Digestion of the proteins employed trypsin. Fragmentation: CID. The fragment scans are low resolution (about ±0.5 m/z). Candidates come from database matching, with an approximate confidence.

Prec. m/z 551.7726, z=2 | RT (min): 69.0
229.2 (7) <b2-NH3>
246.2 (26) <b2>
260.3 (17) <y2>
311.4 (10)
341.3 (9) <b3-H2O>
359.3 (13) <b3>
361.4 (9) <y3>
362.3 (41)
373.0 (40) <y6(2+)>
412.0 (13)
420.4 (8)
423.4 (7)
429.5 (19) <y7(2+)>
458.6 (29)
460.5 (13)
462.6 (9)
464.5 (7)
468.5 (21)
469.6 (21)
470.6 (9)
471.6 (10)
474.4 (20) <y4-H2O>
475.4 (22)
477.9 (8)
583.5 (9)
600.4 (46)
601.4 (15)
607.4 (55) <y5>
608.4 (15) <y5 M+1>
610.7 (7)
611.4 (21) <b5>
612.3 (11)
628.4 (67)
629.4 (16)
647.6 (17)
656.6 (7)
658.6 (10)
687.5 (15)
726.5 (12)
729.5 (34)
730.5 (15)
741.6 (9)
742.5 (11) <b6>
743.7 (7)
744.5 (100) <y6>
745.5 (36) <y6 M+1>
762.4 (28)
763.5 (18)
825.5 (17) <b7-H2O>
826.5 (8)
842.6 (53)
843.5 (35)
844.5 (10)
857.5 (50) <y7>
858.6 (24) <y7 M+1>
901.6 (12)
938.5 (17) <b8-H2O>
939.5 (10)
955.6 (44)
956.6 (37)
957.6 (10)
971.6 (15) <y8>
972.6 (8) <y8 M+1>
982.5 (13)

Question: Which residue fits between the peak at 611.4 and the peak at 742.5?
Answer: The residue mass of methionine (M) is 131.0, which matches the gap of 131.1.

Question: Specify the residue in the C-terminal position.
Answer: K = lysine.

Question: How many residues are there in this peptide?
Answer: Its length is 9 residues.

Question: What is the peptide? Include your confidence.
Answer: MNLHDMTIK
Match confidence: 99%

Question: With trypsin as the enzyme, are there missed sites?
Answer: There are none.

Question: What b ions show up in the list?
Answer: b2, b3, b5 and b6.

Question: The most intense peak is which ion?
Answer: m/z 744.5 is assigned as y6, that is, the last 6 residues (HDMTIK), charge 1+.